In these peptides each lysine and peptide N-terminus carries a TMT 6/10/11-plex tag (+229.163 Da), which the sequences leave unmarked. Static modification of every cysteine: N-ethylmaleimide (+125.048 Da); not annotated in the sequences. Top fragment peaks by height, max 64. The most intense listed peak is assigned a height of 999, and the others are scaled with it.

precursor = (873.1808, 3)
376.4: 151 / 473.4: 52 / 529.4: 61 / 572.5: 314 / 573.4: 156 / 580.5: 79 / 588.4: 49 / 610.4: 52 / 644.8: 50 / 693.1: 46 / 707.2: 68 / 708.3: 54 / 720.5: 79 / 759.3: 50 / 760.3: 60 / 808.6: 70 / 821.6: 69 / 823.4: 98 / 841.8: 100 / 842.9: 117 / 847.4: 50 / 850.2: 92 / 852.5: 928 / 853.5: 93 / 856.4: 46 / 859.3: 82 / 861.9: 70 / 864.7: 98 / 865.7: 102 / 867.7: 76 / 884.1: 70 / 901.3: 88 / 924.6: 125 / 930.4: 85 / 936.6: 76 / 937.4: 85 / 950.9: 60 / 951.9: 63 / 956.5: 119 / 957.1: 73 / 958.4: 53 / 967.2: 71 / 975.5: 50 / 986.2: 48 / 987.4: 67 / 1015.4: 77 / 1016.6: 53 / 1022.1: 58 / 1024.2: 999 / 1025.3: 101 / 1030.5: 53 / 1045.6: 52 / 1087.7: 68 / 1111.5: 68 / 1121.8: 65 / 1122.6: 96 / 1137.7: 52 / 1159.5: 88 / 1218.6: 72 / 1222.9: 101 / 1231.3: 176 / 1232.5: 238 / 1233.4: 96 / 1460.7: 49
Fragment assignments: y1 +K 376.4, y3 +PV 572.5, y8^2+ 693.1, y11^2+ +IAL 841.8, y13^2+ +ND 956.5, b5 821.6, b6 +D 936.6, b11 1460.7, b16^2+ 1121.8, y3 13C 573.4
ID: TNFDNDIALVQLKDPVK
Chance of being right: 90%
Modified residues: only the fixed ones; Formula: C110[13C]12H200N25[15N]3O34; Theoretical neutral mass: 2616.5095 Da; Share of listed intensity explained: 16%; Bonds covered: 7 of 16; Precursor neutral mass: 2616.521 Da; Stretches of unproven order: T1-D4, I7-L9, V10-Q11, L12-D14, P15-V16

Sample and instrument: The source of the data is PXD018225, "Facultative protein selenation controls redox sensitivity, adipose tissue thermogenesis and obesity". Derived from Mus musculus. Digestion: trypsin. The measurements used LTQ Orbitrap Velos as the mass spectrometer and CID for fragmentation. Fragment tolerance: 0.5 m/z.